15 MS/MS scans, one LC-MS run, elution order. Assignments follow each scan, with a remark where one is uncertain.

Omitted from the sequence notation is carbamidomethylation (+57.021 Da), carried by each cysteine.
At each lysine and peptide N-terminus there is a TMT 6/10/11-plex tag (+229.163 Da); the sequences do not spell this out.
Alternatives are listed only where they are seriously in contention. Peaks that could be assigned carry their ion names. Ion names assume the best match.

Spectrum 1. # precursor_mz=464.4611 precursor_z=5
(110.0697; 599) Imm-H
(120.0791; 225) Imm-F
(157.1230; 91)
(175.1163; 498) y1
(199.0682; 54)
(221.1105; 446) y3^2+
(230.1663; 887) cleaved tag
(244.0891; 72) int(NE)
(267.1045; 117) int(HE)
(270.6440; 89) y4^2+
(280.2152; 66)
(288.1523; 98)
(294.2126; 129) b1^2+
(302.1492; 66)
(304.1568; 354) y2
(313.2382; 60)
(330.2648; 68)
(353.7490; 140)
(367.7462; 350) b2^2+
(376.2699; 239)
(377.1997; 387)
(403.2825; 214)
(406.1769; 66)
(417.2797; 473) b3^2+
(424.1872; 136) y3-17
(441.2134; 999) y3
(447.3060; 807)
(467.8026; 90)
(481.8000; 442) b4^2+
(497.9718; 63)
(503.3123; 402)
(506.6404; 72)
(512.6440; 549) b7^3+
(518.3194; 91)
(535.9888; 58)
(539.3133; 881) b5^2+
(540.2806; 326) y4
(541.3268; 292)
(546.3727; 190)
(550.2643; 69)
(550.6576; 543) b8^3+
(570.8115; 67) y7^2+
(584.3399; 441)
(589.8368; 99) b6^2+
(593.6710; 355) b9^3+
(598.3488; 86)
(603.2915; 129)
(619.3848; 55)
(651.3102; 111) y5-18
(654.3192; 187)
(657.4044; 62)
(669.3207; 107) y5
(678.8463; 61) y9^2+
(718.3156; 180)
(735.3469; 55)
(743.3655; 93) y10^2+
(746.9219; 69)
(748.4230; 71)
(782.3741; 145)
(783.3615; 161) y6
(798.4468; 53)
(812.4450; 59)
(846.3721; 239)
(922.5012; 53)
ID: KFVEDTKNEVHER - 99%
Chemical formula: C94[13C]12H171N24[15N]3O30; Precursor mass error: -13.2 ppm; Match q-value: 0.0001; From protein: Carbonyl reductase [NADPH] 3 (Cbr3, Q8K354)

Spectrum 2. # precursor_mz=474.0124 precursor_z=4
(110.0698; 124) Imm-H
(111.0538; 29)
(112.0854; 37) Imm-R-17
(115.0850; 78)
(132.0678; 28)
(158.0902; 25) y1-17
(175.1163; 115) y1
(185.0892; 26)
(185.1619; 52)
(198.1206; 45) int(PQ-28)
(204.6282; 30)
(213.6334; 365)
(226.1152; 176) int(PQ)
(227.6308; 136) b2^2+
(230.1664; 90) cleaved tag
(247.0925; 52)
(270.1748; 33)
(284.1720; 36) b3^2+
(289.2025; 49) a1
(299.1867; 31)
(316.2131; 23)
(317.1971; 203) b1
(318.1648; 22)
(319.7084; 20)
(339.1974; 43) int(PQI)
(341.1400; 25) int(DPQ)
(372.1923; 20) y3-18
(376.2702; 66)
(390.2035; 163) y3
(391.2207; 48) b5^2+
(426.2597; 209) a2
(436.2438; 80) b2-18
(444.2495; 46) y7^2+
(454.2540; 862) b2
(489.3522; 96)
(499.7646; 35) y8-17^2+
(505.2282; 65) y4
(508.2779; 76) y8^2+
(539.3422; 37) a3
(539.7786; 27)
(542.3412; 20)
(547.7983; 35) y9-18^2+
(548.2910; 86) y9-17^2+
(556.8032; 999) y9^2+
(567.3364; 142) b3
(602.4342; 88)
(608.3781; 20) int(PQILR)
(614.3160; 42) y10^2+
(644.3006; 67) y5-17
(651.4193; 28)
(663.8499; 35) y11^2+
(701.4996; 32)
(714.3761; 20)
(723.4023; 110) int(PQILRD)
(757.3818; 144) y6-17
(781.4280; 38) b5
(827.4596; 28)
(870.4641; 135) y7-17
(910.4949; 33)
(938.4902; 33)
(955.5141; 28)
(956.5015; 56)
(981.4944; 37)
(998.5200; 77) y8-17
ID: SHLVDPQILRDQSR - 99%
Chemical formula: C78[13C]4H138N25[15N]O25; Precursor mass error: -11.9 ppm; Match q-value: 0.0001; From protein: Inactive tyrosine-protein kinase PEAK1 (Peak1, Q69Z38)

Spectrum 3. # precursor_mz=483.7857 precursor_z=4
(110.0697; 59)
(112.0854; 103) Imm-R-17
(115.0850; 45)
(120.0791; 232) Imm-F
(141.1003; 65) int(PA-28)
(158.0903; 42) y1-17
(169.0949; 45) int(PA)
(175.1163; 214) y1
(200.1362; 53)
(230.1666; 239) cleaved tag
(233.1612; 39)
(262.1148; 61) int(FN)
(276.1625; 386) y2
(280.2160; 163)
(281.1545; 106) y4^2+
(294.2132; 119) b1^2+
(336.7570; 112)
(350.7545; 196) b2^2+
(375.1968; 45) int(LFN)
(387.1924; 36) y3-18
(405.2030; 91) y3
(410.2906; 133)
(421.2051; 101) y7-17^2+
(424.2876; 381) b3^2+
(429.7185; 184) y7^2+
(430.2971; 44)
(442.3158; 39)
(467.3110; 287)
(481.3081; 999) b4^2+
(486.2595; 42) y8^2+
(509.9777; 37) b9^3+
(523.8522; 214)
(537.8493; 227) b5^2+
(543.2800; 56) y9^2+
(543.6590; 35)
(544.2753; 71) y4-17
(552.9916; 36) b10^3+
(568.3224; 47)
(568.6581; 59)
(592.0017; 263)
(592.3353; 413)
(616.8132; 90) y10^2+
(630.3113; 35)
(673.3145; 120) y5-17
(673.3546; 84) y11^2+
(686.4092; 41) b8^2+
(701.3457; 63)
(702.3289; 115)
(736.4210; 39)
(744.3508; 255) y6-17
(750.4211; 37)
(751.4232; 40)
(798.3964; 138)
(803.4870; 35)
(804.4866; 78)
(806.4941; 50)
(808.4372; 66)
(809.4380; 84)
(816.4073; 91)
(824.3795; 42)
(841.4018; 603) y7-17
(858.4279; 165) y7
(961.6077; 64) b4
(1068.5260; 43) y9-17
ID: KLFNIPAERETR - 99%
Chemical formula: C81[13C]8H148N22[15N]2O23; Precursor mass error: -11.4 ppm; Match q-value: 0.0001; From protein: Ubiquitin carboxyl-terminal hydrolase 4 (Usp4, P35123)

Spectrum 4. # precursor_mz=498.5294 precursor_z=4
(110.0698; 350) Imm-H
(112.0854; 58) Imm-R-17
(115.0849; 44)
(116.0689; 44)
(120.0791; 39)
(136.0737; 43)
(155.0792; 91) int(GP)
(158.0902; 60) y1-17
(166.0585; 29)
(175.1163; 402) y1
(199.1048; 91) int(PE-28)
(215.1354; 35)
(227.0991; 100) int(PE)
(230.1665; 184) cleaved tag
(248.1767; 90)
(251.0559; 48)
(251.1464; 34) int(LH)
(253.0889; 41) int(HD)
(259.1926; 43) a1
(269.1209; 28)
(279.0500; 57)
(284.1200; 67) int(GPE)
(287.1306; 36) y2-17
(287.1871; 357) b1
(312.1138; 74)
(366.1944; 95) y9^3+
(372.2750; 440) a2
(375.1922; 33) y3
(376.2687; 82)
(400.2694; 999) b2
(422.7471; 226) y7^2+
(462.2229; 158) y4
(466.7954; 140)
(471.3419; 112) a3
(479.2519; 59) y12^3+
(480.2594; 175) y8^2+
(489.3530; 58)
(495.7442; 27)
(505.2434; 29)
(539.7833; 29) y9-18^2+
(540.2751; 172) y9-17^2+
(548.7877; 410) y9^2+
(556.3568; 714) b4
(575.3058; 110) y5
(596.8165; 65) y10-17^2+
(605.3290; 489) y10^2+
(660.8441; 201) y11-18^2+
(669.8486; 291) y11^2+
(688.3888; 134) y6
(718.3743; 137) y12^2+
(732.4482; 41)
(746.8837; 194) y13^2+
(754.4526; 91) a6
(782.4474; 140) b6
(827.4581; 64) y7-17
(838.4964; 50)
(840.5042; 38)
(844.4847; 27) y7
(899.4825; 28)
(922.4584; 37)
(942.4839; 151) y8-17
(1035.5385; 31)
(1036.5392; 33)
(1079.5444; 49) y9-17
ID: GLVGPELHDRLLSAER - 99%
Chemical formula: C84[13C]4H148N25[15N]O26; Precursor mass error: -13.9 ppm; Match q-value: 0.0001; From protein: Plectin (Plec, Q9QXS1)

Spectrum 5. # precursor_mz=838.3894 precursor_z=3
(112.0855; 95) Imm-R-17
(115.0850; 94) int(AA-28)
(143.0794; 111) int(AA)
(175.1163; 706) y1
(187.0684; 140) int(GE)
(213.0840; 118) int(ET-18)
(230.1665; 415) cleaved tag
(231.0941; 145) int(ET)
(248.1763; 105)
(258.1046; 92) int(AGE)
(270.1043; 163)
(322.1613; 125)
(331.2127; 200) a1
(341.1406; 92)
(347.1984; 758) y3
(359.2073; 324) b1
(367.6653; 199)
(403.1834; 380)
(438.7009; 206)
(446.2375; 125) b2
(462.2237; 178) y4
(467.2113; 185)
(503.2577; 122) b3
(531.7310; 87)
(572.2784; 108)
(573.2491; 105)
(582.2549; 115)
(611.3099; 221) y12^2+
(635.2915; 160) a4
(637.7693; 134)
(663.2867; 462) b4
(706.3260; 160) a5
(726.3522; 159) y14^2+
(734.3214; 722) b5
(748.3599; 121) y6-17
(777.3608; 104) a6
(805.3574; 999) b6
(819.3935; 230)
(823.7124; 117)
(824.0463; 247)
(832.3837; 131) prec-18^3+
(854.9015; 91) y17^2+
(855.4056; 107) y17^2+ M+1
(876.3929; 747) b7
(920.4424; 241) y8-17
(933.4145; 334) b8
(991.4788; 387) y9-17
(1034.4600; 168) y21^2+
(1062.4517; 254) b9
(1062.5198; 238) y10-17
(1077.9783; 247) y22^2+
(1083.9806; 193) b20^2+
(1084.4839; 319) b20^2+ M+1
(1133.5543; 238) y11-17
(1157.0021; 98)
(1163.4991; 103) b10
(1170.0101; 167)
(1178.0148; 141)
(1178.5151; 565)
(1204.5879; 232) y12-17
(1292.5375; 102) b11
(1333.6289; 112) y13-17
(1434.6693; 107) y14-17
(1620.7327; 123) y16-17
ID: ESGCAAAGETEAAAATAFRDATR - 99%
Chemical formula: C99[13C]4H166N31[15N]O39S; Precursor mass error: -14.0 ppm; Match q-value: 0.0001

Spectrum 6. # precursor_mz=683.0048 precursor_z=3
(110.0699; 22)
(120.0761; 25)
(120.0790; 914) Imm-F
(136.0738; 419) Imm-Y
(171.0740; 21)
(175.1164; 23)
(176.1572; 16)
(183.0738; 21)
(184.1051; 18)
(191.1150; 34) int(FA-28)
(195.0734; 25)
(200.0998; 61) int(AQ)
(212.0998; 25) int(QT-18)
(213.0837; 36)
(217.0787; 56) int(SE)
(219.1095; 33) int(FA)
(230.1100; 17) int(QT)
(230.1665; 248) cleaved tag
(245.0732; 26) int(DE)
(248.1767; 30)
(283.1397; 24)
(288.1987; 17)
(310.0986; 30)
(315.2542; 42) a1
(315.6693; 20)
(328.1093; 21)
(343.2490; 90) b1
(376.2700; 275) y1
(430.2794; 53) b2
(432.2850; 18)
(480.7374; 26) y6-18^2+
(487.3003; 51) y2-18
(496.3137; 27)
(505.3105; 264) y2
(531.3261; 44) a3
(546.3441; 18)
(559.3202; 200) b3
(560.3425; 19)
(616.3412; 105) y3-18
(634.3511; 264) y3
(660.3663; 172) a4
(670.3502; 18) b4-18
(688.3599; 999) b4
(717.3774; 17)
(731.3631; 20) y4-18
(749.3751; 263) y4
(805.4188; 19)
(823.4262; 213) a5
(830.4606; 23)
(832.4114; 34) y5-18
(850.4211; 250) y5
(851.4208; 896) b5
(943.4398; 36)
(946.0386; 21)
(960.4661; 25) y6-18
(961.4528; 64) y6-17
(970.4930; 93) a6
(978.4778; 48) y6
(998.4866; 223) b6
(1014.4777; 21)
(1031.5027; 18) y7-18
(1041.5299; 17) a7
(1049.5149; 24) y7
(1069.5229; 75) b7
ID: ISEEYFAQTDEEK - 99%
Chemical formula: C85[13C]8H141N17[15N]2O32; Precursor mass error: -13.3 ppm; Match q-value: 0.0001; From protein: High affinity cAMP-specific and IBMX-insensitive 3',5'-cyclic phosphodiesterase 8B (Pde8b, E9Q4S1)

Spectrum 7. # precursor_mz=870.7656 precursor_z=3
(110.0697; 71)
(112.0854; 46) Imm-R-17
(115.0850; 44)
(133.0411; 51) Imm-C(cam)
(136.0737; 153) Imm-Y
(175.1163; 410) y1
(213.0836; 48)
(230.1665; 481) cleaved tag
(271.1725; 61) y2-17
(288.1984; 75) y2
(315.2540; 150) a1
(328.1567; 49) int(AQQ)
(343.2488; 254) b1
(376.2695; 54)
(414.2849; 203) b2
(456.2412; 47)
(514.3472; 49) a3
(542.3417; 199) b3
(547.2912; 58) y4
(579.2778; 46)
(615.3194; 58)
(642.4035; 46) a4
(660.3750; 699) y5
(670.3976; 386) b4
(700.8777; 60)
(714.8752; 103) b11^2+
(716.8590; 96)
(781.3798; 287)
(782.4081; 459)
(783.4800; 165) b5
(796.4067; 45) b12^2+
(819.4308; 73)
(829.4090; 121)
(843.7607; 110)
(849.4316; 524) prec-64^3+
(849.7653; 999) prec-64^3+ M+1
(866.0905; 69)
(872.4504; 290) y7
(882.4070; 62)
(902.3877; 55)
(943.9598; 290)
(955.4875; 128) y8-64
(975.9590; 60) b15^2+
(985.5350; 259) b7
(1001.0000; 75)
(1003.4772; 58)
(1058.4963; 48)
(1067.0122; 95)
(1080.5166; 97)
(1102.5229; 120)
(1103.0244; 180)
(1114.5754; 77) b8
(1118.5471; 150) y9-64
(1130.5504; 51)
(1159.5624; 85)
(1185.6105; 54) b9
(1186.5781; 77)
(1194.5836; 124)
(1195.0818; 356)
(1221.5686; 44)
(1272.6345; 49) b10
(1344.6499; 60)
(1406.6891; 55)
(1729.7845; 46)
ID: LAQQISDEASRYM(+15.99)PDICVIR - 99%
Chemical formula: C108[13C]4H185N30[15N]O36S2; Precursor mass error: -15.1 ppm; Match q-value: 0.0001; From protein: Ubiquitin carboxyl-terminal hydrolase 9X (Usp9x, P70398)

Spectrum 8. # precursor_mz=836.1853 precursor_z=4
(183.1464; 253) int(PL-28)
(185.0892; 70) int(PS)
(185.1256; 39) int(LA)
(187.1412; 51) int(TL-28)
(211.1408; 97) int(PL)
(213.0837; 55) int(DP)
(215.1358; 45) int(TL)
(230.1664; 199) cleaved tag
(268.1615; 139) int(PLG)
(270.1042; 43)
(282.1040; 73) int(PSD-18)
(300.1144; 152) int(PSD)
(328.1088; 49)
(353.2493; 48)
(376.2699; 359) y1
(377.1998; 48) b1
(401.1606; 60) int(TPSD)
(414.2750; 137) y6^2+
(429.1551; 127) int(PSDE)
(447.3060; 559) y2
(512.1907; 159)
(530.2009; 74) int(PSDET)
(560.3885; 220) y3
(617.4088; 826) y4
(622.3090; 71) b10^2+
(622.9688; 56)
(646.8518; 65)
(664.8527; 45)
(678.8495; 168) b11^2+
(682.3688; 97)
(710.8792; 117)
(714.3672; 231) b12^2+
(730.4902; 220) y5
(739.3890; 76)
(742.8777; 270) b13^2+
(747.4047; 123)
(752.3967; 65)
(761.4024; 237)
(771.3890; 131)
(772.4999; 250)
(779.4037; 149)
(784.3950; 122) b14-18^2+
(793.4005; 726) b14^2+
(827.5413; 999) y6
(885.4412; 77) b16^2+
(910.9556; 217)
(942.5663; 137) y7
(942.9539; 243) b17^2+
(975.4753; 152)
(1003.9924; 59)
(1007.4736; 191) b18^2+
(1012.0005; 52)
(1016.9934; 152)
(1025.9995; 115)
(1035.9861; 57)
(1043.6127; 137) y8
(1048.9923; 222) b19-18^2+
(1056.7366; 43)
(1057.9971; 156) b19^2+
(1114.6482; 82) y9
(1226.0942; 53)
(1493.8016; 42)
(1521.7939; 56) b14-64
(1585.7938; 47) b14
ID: M(+15.99)GPPGRESVSLAGTPSDETLATDPLGLAK - 99%
Chemical formula: C138[13C]8H243N35[15N]2O49S; Precursor mass error: -14.0 ppm; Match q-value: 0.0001; From protein: Liprin-alpha-3 (Ppfia3, P60469)

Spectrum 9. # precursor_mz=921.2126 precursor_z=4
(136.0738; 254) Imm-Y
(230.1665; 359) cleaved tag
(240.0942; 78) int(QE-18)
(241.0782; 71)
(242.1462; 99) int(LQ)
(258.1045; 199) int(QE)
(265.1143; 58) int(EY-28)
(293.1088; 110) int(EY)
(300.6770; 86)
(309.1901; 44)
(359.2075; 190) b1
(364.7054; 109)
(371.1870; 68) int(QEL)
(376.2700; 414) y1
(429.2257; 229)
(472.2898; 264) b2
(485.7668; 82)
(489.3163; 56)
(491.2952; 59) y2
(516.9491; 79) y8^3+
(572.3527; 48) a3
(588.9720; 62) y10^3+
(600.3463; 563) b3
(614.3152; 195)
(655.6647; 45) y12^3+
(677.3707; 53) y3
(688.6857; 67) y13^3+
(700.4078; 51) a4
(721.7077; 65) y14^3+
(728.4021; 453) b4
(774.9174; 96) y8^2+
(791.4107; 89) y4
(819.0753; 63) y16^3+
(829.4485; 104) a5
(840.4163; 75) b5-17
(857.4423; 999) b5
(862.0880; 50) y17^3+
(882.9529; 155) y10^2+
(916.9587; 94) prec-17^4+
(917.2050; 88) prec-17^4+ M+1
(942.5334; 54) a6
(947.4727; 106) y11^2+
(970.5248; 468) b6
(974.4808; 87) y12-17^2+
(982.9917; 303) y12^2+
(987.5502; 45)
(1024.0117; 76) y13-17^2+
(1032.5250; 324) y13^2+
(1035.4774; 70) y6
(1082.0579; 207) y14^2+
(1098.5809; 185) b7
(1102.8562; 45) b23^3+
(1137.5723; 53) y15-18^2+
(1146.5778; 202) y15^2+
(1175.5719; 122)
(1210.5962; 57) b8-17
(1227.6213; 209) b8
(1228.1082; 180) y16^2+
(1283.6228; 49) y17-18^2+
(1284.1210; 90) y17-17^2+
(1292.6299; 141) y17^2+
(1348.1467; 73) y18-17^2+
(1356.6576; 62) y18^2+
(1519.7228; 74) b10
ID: ELQQELQEYEVVAESEKRDENWDK - 99%
Chemical formula: C152[13C]12H256N37[15N]3O55; Precursor mass error: -15.3 ppm; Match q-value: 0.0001; From protein: Synapse-associated protein 1 (Syap1, Q9D5V6)

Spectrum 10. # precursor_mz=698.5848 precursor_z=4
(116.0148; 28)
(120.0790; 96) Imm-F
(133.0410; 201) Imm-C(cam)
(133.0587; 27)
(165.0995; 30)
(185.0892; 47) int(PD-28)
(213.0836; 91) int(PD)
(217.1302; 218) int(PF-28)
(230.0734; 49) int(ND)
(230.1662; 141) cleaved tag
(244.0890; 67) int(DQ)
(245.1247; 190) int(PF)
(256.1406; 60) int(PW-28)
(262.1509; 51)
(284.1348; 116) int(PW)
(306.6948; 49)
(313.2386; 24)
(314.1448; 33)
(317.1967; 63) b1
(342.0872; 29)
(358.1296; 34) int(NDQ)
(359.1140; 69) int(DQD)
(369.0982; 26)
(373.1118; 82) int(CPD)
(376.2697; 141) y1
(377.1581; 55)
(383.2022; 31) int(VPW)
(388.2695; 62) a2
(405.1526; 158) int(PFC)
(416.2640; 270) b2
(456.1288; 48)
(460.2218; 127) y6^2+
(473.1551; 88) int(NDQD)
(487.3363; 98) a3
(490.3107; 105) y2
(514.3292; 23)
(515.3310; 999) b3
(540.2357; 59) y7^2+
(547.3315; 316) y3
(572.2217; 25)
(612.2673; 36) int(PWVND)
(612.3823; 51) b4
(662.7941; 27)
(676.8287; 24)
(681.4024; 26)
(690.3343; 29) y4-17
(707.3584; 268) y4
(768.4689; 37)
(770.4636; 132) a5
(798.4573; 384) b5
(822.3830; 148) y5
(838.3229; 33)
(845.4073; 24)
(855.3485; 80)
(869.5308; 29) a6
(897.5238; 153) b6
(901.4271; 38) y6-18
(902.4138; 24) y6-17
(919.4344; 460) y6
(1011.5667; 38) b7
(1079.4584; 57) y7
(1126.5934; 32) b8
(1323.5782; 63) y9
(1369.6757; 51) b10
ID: SVVPWVNDQDVPFCPDCGNK - 99%
Chemical formula: C117[13C]8H189N29[15N]2O37S2; Precursor mass error: -14.7 ppm; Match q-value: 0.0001; From protein: Rabenosyn-5 (Rbsn, Q80Y56)

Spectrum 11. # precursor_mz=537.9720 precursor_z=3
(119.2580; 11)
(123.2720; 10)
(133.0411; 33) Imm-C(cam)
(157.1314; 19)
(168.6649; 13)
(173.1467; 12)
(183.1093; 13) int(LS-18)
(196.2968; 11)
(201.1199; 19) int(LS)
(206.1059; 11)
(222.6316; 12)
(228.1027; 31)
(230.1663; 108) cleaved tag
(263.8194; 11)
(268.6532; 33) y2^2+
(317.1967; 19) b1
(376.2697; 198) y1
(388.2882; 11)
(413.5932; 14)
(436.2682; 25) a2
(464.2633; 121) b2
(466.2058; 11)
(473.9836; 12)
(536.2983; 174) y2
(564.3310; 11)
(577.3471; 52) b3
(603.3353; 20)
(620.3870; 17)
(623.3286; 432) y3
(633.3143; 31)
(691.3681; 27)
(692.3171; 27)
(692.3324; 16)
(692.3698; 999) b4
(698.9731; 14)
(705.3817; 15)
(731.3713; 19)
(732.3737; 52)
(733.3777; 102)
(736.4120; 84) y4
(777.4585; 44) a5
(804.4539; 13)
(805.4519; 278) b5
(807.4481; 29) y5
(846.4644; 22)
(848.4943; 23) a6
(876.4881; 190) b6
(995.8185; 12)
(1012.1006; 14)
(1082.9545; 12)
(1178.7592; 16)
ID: SFLDLALSCK - 99%
Chemical formula: C67[13C]8H124N14[15N]2O20S; Precursor mass error: -10.3 ppm; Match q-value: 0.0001; From protein: Phospholipid-transporting ATPase IB (Atp8a2, P98200)

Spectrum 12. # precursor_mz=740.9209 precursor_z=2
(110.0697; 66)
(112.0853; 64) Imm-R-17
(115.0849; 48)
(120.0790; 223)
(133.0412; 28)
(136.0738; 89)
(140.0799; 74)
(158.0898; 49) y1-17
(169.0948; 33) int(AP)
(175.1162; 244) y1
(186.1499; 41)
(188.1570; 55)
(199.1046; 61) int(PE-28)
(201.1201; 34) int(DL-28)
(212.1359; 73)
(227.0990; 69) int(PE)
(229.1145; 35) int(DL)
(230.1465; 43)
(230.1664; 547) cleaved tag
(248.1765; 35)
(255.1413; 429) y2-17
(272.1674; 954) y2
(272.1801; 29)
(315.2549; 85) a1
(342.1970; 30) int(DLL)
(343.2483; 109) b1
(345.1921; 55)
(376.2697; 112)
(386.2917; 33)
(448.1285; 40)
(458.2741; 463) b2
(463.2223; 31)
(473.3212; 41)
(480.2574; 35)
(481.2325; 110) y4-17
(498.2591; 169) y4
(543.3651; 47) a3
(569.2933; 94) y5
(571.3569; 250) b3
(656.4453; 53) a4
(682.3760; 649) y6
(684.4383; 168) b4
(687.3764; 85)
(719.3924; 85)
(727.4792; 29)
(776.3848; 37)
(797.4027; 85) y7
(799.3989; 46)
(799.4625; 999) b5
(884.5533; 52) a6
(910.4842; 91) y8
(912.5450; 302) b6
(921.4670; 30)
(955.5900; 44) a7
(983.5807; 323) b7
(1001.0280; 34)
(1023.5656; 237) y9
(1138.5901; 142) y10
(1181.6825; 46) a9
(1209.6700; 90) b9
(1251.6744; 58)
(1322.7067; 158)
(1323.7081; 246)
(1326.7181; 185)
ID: LDLLDLAPEPR - 99%
Chemical formula: C64[13C]4H114N15[15N]O20; Precursor mass error: -15.3 ppm; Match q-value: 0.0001; From protein: Beta-1,4 N-acetylgalactosaminyltransferase 1 (B4galnt1, Q09200)

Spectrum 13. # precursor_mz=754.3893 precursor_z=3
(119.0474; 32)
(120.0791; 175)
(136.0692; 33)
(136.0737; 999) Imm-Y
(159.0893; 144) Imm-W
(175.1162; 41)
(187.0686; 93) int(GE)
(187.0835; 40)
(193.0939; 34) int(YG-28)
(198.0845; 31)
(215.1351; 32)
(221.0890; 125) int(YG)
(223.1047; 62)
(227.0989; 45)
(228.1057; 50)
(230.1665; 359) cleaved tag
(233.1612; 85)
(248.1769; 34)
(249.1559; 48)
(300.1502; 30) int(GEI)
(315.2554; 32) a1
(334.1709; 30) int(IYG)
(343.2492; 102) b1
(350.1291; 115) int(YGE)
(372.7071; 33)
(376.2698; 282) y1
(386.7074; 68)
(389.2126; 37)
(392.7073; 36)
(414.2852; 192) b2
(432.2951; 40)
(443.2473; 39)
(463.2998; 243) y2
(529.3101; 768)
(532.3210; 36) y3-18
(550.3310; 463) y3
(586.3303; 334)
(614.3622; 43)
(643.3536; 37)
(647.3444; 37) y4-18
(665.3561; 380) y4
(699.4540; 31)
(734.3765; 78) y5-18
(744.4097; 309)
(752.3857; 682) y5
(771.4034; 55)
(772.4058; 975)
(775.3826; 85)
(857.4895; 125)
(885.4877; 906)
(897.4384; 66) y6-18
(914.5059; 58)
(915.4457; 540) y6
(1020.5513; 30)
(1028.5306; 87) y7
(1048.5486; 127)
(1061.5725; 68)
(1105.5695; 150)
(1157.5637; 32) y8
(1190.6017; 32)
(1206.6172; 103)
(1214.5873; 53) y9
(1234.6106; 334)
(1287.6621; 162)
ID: LANGWIYGEIYSDSSK - 99%
Chemical formula: C98[13C]8H159N21[15N]2O31; Precursor mass error: -14.2 ppm; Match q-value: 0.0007; From protein: Ryanodine receptor 2 (Ryr2, E9Q401)

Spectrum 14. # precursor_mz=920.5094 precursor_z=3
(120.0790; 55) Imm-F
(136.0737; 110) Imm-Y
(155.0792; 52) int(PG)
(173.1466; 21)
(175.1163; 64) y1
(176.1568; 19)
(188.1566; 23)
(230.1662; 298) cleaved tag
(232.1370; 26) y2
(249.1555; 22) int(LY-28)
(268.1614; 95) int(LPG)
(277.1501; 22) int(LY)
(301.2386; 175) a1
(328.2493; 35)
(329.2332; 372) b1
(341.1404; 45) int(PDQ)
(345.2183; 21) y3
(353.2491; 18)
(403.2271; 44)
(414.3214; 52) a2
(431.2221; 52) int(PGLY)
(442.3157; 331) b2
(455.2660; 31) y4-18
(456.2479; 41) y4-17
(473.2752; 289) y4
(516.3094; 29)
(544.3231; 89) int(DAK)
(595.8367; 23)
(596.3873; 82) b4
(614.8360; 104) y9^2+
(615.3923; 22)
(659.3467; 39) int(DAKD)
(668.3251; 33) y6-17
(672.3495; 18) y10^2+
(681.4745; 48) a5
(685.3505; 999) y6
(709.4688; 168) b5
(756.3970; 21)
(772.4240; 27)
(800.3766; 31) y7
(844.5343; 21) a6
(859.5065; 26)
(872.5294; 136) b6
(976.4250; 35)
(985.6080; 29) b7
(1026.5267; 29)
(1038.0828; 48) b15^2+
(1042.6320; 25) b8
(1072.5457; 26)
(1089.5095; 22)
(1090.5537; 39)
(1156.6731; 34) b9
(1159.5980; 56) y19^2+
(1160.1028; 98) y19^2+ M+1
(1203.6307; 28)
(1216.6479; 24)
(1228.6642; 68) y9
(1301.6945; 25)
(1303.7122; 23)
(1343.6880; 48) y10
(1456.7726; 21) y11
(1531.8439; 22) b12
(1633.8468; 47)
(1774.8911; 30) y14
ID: VLPGLYLGNFIDAKDPDQLGR - 99%
Chemical formula: C121[13C]8H205N29[15N]2O35; Precursor mass error: -13.0 ppm; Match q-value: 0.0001; From protein: Dual specificity protein phosphatase 15 (Dusp15, Q8R4V2)

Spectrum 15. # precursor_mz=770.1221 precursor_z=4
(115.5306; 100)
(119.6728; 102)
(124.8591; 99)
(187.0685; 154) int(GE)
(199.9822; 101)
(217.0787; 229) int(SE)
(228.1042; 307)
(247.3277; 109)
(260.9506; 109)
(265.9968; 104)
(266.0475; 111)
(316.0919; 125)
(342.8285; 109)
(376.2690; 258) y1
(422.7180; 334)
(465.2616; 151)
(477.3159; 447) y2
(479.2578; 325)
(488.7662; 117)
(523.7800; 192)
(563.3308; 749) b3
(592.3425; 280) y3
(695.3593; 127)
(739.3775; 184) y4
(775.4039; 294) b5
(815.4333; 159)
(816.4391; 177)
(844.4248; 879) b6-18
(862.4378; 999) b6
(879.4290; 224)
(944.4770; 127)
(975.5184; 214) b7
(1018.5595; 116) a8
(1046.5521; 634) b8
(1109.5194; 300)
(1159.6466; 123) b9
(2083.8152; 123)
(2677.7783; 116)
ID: YGLPDSLAILSEM(+15.99)GEVTEGMM(+15.99)DTK - 50% / YGLPDSLAILSEMGEVTEGM(+15.99)M(+15.99)DTK - 35%
From protein: PAT complex subunit CCDC47 (Ccdc47, Q9D024)

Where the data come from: The sample was prepared from Mus musculus. Recorded for this sample: run type: fraction series; material: striatum; mixed conditions: vehicle + L-dopa and sitagliptin + L-dopa; fraction: fraction 01. The digest was prepared with trypsin. Which instrument and fragmentation? Orbitrap Exploris 240 and HCD.